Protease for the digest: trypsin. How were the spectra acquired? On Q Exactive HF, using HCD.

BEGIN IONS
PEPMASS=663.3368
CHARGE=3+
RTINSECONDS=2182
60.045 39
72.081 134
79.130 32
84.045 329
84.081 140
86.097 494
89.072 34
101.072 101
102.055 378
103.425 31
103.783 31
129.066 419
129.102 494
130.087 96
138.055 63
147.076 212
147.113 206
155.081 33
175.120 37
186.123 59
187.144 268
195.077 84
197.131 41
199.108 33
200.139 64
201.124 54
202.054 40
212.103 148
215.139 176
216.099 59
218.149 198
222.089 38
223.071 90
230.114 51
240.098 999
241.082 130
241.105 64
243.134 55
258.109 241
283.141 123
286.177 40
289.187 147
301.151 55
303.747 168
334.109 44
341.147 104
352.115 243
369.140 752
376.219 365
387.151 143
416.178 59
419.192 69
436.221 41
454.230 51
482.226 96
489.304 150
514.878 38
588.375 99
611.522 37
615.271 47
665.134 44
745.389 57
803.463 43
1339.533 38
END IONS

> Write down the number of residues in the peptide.
Residues: 19.

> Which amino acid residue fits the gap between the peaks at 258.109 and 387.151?
Gap 129.042: glutamate (E), residue mass 129.043.

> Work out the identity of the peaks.
immonium S	60.045
immonium V	72.081
immonium E-H2O	84.045
immonium K-NH3	84.081
immonium L/I	86.097
immonium Q	101.072
a1	102.055
y1-H2O	129.102
y1-NH3	130.087
y1	147.113
GK internal	186.123
y2-H2O	200.139
y2-NH3	201.124
EL-CO internal	215.139
SQ internal	216.099
y2	218.149
a2	230.114
b2-H2O	240.098
b2-NH3	241.082
EL internal	243.134
b2	258.109
y6-NH3²⁺	286.177
y3	289.187
DGK internal	301.151
b3-H2O	369.140
y4	376.219
b3	387.151
DGKD internal	416.178
b4-H2O	482.226
y5	489.304
y6	588.375
y8	803.463

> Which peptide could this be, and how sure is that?
EQELADGKDQASQVISAAK, probability 99%

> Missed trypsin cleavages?
Missed sites: 1, after K8.

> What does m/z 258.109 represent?
At m/z 258.109: b2, corresponding to the first 2 residues (EQ), charge 1+.

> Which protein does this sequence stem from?
ATP synthase subunit b (atpF, A0A3F3H4D5), residues 72 to 90.

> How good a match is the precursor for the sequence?
By calculation the m/z is 663.3359, which means an error of +1.4 ppm.